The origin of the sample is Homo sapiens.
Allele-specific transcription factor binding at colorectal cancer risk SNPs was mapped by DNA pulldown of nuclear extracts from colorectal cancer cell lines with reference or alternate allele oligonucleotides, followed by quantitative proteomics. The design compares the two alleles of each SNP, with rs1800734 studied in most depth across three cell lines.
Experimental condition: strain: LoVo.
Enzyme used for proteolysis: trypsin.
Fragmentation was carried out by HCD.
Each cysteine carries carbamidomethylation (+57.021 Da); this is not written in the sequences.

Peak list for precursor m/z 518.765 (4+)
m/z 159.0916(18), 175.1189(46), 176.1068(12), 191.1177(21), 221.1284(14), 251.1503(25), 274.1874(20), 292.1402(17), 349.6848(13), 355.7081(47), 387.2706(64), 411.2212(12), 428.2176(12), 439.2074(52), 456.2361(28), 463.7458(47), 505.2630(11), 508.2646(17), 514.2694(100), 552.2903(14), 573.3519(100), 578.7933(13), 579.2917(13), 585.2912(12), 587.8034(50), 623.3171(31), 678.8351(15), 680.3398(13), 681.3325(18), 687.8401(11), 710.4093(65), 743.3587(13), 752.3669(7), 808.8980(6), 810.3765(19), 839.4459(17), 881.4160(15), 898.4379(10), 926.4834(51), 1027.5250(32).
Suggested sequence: [Carbamyl]-FKHLEEAFTSEHWLVR
Conf.: 99%
Mods: carbamylation on the N-terminus
Molecular formula: C96H138N26O26
Monoisotopic mass: 2071.0276 Da
Share of listed intensity explained: 90%
Protein: Dolichyl-diphosphooligosaccharide--protein glycosyltransferase subunit STT3B (STT3B, Q8TCJ2)
Protein's organism: Homo sapiens
Observed mass: 2071.031 Da
Order taken from the database: F1-K2
Fragment assignments:
m/z 159.0916(18) = imm. W, 175.1189(46) = y1, 176.1068(12) = n/a, 191.1177(21) = n/a, 221.1284(14) = n/a, 251.1503(25) = internal-HL, 274.1874(20) = y2, 292.1402(17) = n/a, 349.6848(13) = b5²⁺, 355.7081(47) = y5²⁺, 387.2706(64) = y3, 411.2212(12) = y6-H2O²⁺, 428.2176(12) = n/a, 439.2074(52) = b3-NH3, 456.2361(28) = b3, 463.7458(47) = y7²⁺, 505.2630(11) = y8-H2O²⁺, 508.2646(17) = n/a, 514.2694(100) = y8²⁺, 552.2903(14) = b4-NH3, 573.3519(100) = y4, 578.7933(13) = y9-H2O²⁺, 579.2917(13) = y9-NH3²⁺, 585.2912(12) = y14³⁺, 587.8034(50) = y9²⁺, 623.3171(31) = y10²⁺, 678.8351(15) = y11-H2O²⁺, 680.3398(13) = n/a, 681.3325(18) = b5-NH3, 687.8401(11) = y11²⁺, 710.4093(65) = y5, 743.3587(13) = y12-H2O²⁺, 752.3669(7) = y12²⁺, 808.8980(6) = y13²⁺, 810.3765(19) = b6-NH3, 839.4459(17) = y6, 881.4160(15) = b7-NH3, 898.4379(10) = b7, 926.4834(51) = y7, 1027.5250(32) = y8.